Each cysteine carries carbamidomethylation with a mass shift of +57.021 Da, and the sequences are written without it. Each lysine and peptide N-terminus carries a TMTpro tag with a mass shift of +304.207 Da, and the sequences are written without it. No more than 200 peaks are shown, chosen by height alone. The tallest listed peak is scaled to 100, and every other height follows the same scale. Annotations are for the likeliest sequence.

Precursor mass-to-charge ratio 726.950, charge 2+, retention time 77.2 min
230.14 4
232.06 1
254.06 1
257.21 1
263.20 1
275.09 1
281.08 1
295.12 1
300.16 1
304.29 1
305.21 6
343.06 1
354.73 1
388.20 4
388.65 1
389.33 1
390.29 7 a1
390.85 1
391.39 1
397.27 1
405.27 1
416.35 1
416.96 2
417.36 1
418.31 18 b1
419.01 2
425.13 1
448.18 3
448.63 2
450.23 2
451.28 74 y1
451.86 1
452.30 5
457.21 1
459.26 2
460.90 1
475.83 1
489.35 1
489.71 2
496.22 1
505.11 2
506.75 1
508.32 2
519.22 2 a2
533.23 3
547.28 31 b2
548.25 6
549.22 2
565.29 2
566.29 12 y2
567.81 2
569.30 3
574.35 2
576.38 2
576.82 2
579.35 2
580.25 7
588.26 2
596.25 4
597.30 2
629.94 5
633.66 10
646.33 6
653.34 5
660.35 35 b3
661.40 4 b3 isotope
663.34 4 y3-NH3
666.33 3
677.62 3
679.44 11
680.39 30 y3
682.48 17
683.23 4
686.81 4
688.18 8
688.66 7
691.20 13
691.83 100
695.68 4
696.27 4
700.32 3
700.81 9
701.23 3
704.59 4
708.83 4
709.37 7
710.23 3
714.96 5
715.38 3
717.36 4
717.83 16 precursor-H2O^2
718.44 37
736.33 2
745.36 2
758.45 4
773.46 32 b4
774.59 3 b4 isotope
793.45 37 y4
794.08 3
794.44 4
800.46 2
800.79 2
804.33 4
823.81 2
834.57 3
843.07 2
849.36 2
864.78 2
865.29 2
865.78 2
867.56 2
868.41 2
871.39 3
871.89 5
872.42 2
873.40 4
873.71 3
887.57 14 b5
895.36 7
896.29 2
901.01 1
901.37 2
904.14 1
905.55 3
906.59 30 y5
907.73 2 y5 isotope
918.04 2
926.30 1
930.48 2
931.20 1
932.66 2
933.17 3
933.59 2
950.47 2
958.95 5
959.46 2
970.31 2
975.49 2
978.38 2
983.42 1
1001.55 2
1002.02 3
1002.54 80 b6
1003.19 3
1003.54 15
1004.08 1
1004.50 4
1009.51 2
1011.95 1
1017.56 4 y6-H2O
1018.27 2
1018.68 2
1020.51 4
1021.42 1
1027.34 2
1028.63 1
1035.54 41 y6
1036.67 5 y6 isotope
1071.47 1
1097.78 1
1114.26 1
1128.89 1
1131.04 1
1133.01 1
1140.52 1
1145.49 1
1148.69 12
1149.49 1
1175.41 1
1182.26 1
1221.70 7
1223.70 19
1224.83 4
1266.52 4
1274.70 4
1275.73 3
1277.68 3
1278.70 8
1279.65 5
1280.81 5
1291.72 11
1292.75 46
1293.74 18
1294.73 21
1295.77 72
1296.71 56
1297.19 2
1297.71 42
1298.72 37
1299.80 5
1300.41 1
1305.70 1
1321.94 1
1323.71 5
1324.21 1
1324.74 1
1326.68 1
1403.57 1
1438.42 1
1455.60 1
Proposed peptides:
- LEILNDK [confident]
Modifications: only the fixed ones
Calculated mass: 1451.8845 Da

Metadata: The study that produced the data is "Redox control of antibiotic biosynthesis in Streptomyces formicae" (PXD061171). The sample analysed here came from Streptomyces formicae. Conditions of this sample: material: whole-cell biomass; medium: SFM agar; time: 5 days growth. Enzyme: trypsin. Spectra from Orbitrap Eclipse, fragmentation method CID. Fragment masses are of low resolution, good to about 0.5 m/z.